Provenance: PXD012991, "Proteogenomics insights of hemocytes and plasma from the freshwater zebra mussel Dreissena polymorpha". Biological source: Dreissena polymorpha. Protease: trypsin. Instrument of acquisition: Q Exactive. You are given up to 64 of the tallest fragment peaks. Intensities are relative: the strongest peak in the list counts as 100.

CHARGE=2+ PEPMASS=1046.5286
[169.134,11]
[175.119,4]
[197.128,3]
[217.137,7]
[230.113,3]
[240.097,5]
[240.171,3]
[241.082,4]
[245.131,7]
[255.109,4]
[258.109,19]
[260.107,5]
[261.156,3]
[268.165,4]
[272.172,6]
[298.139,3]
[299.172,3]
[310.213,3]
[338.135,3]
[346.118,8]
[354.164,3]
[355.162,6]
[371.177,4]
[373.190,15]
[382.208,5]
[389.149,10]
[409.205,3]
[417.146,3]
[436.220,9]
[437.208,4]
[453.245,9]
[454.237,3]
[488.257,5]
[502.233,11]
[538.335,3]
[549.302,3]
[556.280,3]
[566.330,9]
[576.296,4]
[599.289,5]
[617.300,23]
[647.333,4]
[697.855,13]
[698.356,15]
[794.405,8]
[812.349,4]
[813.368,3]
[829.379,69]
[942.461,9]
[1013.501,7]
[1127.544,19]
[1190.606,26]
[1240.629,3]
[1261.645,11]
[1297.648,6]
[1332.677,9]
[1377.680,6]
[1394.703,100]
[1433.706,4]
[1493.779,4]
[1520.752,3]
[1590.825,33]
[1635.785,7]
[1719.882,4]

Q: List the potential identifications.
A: LMQEPVPGINAIPDEQNAR 0.99

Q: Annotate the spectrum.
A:
1394.703  y13
829.379  y7
1590.825  y15
617.300  y5
1127.544  y10
258.109  internal QE
698.356  b6
373.190  b3
697.855  y13^2
502.233  b4
169.134  internal PV-28
389.149  internal MQE
453.245  internal PGINA
566.330  internal PGINAI
942.461  y8
217.137  a2
1013.501  y9
245.131  b2
1377.680  y13-17
355.162  internal QEP
1297.648  y12
488.257  y4
240.097  internal QE-18
599.289  b5
382.208  internal PGIN
260.107  internal MQ
175.119  y1
268.165  internal PGI
1493.779  y14
812.349  y7-17
1719.882  y16
197.128  internal PV
230.113  internal QE-28
299.172  internal INA
1240.629  y11
Likely co-fragmented peptide: ANC(+57.02)IDSTAAPEAVFASEVNK (2+), giving y2 261.156, b3 346.118, y5 576.296, y6 647.333, y7 794.405, y11 1190.606, y12 1261.645, y13 1332.677, y15 1520.752, y16 1635.785